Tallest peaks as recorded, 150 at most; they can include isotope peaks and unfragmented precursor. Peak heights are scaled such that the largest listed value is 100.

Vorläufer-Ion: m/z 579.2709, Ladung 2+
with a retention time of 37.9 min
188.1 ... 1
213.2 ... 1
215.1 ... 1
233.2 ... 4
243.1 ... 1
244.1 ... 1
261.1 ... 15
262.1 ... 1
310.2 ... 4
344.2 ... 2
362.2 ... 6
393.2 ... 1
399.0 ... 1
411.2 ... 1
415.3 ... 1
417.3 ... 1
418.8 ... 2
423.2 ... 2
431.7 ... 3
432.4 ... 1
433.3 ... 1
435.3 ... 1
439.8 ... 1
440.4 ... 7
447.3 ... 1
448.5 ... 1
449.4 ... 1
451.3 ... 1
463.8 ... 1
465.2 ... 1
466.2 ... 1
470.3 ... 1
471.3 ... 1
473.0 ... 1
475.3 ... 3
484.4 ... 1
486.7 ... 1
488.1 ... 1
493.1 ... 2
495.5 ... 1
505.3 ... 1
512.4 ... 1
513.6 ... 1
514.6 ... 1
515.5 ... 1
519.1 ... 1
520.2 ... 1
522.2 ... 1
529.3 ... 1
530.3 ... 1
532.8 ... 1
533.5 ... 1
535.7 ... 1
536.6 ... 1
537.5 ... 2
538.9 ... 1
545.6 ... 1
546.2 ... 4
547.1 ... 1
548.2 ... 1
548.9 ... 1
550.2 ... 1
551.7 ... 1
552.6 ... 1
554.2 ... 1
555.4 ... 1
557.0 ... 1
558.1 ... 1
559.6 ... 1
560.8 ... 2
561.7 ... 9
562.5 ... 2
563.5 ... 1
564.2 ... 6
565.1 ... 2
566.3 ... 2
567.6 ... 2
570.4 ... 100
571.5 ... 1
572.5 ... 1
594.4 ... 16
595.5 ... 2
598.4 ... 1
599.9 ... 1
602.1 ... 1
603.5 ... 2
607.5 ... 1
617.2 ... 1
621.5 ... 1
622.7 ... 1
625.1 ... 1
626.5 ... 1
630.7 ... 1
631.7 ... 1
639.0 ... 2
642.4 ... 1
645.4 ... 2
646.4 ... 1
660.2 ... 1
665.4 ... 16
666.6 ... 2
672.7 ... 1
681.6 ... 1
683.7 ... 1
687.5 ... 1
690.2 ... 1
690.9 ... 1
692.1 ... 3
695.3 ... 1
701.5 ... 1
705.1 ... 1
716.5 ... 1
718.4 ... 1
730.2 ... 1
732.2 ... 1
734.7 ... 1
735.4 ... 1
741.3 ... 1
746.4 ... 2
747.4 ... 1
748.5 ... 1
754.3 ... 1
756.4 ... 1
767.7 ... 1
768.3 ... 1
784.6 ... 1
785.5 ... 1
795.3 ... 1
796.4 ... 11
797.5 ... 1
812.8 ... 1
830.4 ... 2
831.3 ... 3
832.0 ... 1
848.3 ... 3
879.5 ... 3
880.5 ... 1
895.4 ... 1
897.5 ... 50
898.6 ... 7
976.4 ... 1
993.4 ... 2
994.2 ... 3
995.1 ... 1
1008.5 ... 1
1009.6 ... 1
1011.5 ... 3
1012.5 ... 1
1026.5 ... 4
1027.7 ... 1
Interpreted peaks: {"310.2": "y2 +YK", "594.4": "y5 +GNL", "665.4": "y6 +A", "796.4": "y7 +M", "897.5": "y8 +T", "1026.5": "y9 +E", "261.1": "b2 +ME", "362.2": "b3 +T", "493.1": "b4 +M", "564.2": "b5 +A", "848.3": "b8 +GNL", "1011.5": "b9 +Y", "879.5": "y8-18", "475.3": "b4-18", "546.2": "b5-18", "831.3": "b8-17", "233.2": "a2", "570.4": "p-18^2", "547.1": "b5-18 isotope", "565.1": "b5 isotope", "595.5": "y5 isotope", "666.6": "y6 isotope", "797.5": "y7 isotope", "880.5": "y8-18 isotope", "898.6": "y8 isotope", "1012.5": "b9 isotope", "1027.7": "y9 isotope"}
Sequence: METMAGNLYK [0.99]
Monoisotopic mass: 1156.5257 Da; Precursor mass error: +1.4 ppm; Explained intensity: 70%; Cleavages seen: 7 of 9; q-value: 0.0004; Neutral mass: 1156.527 Da; Order not shown by the fragments: G6-L8

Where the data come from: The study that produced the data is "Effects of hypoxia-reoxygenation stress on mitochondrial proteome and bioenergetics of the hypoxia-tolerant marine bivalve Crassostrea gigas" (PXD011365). In terms of species, the sample is from Magallana gigas. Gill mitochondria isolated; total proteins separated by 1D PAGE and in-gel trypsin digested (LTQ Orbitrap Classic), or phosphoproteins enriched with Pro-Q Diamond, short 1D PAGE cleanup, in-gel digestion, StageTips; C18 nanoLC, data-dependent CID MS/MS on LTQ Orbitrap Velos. The sample: material: gill mitochondria. Cleavage enzyme: trypsin. MS/MS fragmentation: CID. MS2 resolution: low (0.5 m/z tolerance).